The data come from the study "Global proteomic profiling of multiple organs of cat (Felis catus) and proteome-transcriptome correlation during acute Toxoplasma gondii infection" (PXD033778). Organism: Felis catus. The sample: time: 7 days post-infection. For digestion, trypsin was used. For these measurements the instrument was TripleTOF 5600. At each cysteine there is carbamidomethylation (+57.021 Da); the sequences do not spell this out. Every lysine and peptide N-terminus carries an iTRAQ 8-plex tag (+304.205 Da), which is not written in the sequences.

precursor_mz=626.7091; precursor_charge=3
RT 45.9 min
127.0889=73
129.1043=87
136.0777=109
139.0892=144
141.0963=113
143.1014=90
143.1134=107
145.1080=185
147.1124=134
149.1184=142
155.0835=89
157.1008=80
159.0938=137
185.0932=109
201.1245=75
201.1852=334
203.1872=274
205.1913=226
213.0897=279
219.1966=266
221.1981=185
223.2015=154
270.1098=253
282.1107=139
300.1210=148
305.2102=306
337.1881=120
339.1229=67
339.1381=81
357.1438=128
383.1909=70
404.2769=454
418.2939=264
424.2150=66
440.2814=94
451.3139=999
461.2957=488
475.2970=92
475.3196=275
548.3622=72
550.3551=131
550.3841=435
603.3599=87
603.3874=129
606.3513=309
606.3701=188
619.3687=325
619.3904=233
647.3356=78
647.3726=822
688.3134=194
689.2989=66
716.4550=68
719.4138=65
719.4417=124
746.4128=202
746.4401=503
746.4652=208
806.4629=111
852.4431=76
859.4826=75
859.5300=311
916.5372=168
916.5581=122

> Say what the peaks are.
| m/z | ion |
|---|---|
| 159.09 | imm W |
| 305.21 | cleaved tag |
| 383.19 | int LGPD |
| 404.28 | b1 |
| 451.31 | y1 |
| 461.30 | b2 |
| 550.38 | y2 |
| 619.39 | a3 |
| 647.37 | b3 |
| 746.44 | b4 |
| 859.53 | b5 |
| 916.56 | b6 |

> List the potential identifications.
VGWVLGPDSLVK
Probability correct: 99%
Alternatives: -

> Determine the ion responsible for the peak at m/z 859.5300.
The identity of the m/z 859.5300 peak is b5: the first 5 residues (VGWVL), charge 1+.

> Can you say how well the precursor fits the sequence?
The error is -9.6 ppm, given a calculated m/z of 626.7151.

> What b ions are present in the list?
b1, b2, b3, b4, b5 and b6.